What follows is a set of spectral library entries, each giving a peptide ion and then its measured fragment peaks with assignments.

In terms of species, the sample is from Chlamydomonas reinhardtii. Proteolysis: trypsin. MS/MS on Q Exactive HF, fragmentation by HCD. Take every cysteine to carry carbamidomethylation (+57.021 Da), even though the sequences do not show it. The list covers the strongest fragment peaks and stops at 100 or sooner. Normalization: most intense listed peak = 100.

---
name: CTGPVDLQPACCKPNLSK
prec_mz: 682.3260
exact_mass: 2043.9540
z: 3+
data:
- [101.07, 21, "imm(Q)"]
- [110.07, 16]
- [120.08, 11]
- [125.07, 15]
- [127.09, 17]
- [129.10, 37, "y1-18"]
- [130.09, 16, "y1-17"]
- [133.04, 51, "a1"]
- [136.08, 68]
- [143.08, 19]
- [143.12, 9]
- [145.05, 15]
- [147.10, 76]
- [147.11, 28, "y1"]
- [155.08, 28]
- [157.13, 11]
- [167.06, 10]
- [169.13, 25]
- [171.08, 48]
- [175.09, 9]
- [175.12, 23]
- [181.10, 27]
- [183.06, 17]
- [187.11, 16]
- [189.07, 42]
- [197.13, 11]
- [200.14, 35]
- [201.12, 22]
- [207.11, 39]
- [224.80, 9]
- [226.16, 13]
- [227.10, 11]
- [228.13, 100]
- [229.12, 10]
- [234.09, 53, "a2"]
- [234.15, 17, "y2"]
- [235.11, 74]
- [240.10, 10]
- [242.15, 47]
- [243.13, 25]
- [260.16, 15]
- [260.20, 18]
- [262.09, 36, "b2"]
- [274.12, 42]
- [296.10, 11]
- [301.10, 25, "b3-18"]
- [312.15, 32, "internal-PVD"]
- [319.11, 11, "b3"]
- [324.10, 86]
- [332.16, 31]
- [334.18, 21]
- [341.22, 28]
- [342.11, 42]
- [359.23, 17]
- [369.18, 26, "internal-GPVD"]
- [383.19, 13]
- [397.24, 9]
- [404.72, 10]
- [421.20, 10]
- [423.17, 20]
- [455.19, 10]
- [473.25, 30]
- [482.26, 15]
- [484.25, 10]
- [486.31, 13]
- [501.28, 29]
- [505.76, 11]
- [519.26, 9]
- [547.32, 10]
- [558.33, 34, "y5"]
- [587.79, 45, "y10^2+"]
- [617.25, 21, "internal-PACCK"]
- [629.33, 12]
- [629.84, 14]
- [630.25, 13, "b6"]
- [630.83, 81]
- [643.31, 16, "y11-17^2+"]
- [643.81, 11]
- [654.32, 14]
- [686.42, 11, "y6"]
- [704.34, 9]
- [719.40, 22]
- [744.35, 14]
- [789.41, 10]
- [808.43, 9]
- [848.44, 9]
- [888.37, 12]
- [941.44, 16]
- [945.50, 95]
- [1001.45, 18]
- [1006.48, 15, "y8"]
- [1032.54, 49]
- [1077.51, 14, "y9"]
- [1131.59, 13]
- [1137.50, 12]
- [1157.54, 15, "y10-17"]
- [1174.57, 96, "y10"]
- [1285.59, 13, "y11-17"]
- [1520.27, 9]
- [1806.91, 10]
Posterior probability: 99%

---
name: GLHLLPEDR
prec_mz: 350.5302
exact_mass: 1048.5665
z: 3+
data:
- [101.11, 2]
- [107.05, 3]
- [110.07, 24, "imm(H)"]
- [112.09, 2, "imm(R-17)"]
- [115.09, 1]
- [116.07, 2]
- [119.05, 7]
- [120.08, 22]
- [129.10, 17]
- [130.09, 9]
- [131.07, 1]
- [131.12, 2]
- [136.06, 2]
- [136.08, 100]
- [138.07, 1]
- [143.12, 2, "a2"]
- [147.04, 5]
- [147.10, 2]
- [147.11, 21]
- [158.09, 3, "y1-17"]
- [174.62, 1]
- [175.12, 17, "y1"]
- [178.13, 3]
- [183.15, 14]
- [186.12, 2]
- [188.62, 1]
- [199.11, 2]
- [199.18, 8]
- [203.12, 1]
- [209.05, 2]
- [209.13, 1]
- [211.14, 15]
- [214.12, 3]
- [217.13, 4]
- [223.15, 3]
- [224.61, 2]
- [226.15, 10]
- [227.10, 2]
- [227.14, 2]
- [227.18, 2]
- [228.13, 3]
- [231.12, 2]
- [231.16, 1]
- [238.12, 1]
- [244.14, 2]
- [244.17, 59]
- [245.13, 7]
- [246.18, 8]
- [249.62, 2, "y4-18^2+"]
- [251.15, 3]
- [253.68, 20]
- [258.62, 15, "y4^2+"]
- [260.20, 4]
- [263.14, 1]
- [267.15, 4]
- [273.12, 3, "y2-17"]
- [283.14, 18]
- [290.14, 14, "y2"]
- [293.13, 1]
- [294.15, 1]
- [294.18, 31]
- [295.14, 3]
- [295.18, 2]
- [308.17, 20, "b3"]
- [311.14, 3]
- [327.20, 4]
- [342.18, 16]
- [359.15, 1]
- [364.23, 1]
- [373.22, 2]
- [376.23, 9]
- [377.22, 12]
- [391.23, 15]
- [393.26, 5, "a4"]
- [396.84, 1]
- [401.18, 7, "y3-18"]
- [405.22, 2]
- [413.26, 4]
- [419.19, 15, "y3"]
- [421.25, 12, "b4"]
- [441.25, 4]
- [456.29, 1]
- [473.31, 3]
- [480.22, 3]
- [490.31, 10]
- [499.21, 3, "y4-17"]
- [506.35, 2, "a5"]
- [516.24, 14, "y4"]
- [518.31, 1]
- [534.34, 2, "b5"]
- [537.39, 1]
- [538.30, 10]
- [586.39, 4]
- [587.36, 18]
- [609.91, 1]
- [794.11, 1]
Posterior probability: 99%